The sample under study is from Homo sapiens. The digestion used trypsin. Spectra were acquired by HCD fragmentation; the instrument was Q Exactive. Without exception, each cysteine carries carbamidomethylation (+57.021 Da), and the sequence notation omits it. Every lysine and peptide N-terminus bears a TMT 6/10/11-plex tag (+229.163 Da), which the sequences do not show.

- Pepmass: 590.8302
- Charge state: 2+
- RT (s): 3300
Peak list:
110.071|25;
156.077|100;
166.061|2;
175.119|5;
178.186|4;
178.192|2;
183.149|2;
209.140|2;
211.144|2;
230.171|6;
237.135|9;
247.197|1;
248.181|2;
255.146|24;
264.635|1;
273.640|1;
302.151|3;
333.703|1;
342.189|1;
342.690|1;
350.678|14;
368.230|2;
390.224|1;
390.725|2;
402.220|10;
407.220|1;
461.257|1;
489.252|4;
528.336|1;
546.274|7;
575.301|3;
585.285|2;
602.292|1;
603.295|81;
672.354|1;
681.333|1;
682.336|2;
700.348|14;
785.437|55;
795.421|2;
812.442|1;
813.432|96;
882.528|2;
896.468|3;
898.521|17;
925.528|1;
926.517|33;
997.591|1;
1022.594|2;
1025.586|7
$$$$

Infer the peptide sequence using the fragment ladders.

Precursor m/z 590.8302 at 2+ works out to 1179.646 Da neutral mass.

The y ladder begins at 19.018 (water plus a proton) and is read from the C-terminus:
y1 156.077: +137.059 = H
y2 255.146: +99.069 = V
y3 368.230: +113.084 = L/I
Delta mass, final y ion to intact peptide (MH+): 812.42 = an unresolved gap

b ions in order from the N-terminus, measured from a proton (1.007):
b2 402.220: +401.213 = a gap that may be D + G, after taking off the terminal +229.16 (this step gives no order)
b3 489.252: +87.032 = S
b4 546.274: +57.022 = G
b5 603.295: +57.021 = G
b6 700.348: +97.053 = P
b7 813.432: +113.084 = L/I
b8 926.517: +113.085 = L/I
b9 1025.586: +99.069 = V
Mass difference, last b ion to MH+ minus H2O: 137.06 = H

Reading, N- to C-terminus: (401.213 Da)SGGPLLVH (unresolved stretches are given as masses). L is written for L/I.

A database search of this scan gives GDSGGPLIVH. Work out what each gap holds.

[+229.1629]-GD accounts for the 401.213 gap (calc. 401.211).
The peptide's calculated mass is 1179.645 Da.

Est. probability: 99%
Explained peaks: 156.08 y1, 813.43 b7, 603.30 b5, 785.44 a7, 926.52 b8, 110.07 imm H, 255.15 y2, 898.52 a8, 700.35 b6, 402.22 b2, 237.14 y2-H2O, 1025.59 b9, 546.27 b4, 230.17 cleaved tag, 489.25 b3, 575.30 a5, 183.15 int(PL-CO), 682.34 b6-H2O, 585.29 b5-H2O, 368.23 y3, 795.42 b7-H2O, 211.14 int(PL), 997.59 a9, 390.22 y8++, 461.26 a3, 672.35 a6